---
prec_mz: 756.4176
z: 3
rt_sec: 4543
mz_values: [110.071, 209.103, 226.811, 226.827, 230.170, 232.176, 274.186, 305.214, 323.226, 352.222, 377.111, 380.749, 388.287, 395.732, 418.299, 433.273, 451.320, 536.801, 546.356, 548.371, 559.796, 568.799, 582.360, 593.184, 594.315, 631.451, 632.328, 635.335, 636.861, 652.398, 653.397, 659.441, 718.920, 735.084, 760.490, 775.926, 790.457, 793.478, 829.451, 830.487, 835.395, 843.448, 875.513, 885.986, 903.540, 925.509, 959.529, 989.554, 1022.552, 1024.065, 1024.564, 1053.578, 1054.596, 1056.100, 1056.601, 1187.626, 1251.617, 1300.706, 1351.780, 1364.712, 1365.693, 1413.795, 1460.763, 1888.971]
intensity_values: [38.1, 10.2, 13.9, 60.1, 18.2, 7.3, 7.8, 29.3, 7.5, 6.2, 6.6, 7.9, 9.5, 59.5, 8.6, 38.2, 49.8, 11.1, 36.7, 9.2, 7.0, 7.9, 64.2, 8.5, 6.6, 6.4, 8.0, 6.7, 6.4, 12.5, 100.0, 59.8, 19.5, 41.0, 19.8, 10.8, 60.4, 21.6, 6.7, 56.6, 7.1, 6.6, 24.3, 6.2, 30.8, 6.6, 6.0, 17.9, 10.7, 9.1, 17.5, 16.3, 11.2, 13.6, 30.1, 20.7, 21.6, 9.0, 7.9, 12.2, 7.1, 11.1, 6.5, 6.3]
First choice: [TMTpro]-QLLTDNM[Oxidation]DILHAMK[TMTpro]
Estimated confidence: 0.99
Alternatives: none in contention
Modifications: a TMTpro tag on the N-terminus, oxidation on M7 and a TMTpro tag on K14
Theoretical neutral mass: 2266.2311 Da
Error: -0.0 ppm
Share of listed intensity explained: 61%
Residues the ladder does not order: M7-D8
Assigned peaks:
ion	m/z
imm. H	110.071
int(HA)	209.103
whole tag	305.214
int(DNM[Oxidation])	377.111
y4++	395.732
b1+	433.273
y1+	451.320
b2+	546.356
y2+	582.360
a3+	631.451
y3+	653.397
b3+	659.441
parent-CH4SO+++	735.084
b4+	760.490
y4+	790.457
b12++	843.448
b5+	875.513
y5+	903.540
b6+	989.554
b8-CH4SO+	1187.626
b8+	1251.617
b9-CH4SO+	1300.706
b9+	1364.712
b10-CH4SO+	1413.795
b10-NH3+	1460.763

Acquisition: The digestion used trypsin. Run on Orbitrap Fusion Lumos.